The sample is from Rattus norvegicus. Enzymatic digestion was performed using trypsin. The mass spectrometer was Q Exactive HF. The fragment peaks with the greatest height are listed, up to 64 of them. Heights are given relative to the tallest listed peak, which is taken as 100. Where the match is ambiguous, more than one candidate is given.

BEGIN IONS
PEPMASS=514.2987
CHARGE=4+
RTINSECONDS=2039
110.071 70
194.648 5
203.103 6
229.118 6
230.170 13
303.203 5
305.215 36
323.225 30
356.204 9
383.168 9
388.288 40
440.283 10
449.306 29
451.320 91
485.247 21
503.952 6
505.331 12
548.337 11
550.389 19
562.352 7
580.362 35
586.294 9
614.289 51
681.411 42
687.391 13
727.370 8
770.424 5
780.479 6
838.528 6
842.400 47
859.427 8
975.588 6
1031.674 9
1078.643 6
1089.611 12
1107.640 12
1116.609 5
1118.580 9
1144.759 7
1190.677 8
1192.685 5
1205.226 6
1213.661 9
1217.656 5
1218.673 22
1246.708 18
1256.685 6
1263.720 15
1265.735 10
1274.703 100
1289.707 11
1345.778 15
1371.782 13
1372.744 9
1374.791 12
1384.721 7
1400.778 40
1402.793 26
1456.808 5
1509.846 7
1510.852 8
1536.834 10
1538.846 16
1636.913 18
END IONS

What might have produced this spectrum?
RAQEELDK[TMTpro]VTEK[TMTpro]
Chance of being right: 99%
Alternatives: none in contention

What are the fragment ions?
305.22,intact tag
356.20,b3
451.32,y1
485.25,b4
562.35,y2-H2O
580.36,y2
586.29,a5
614.29,b5
681.41,y3
687.39,b9(2+)
727.37,b6
780.48,y4
842.40,b7
1246.71,a8
1256.69,b8-H2O
1274.70,b8
1456.81,b10-H2O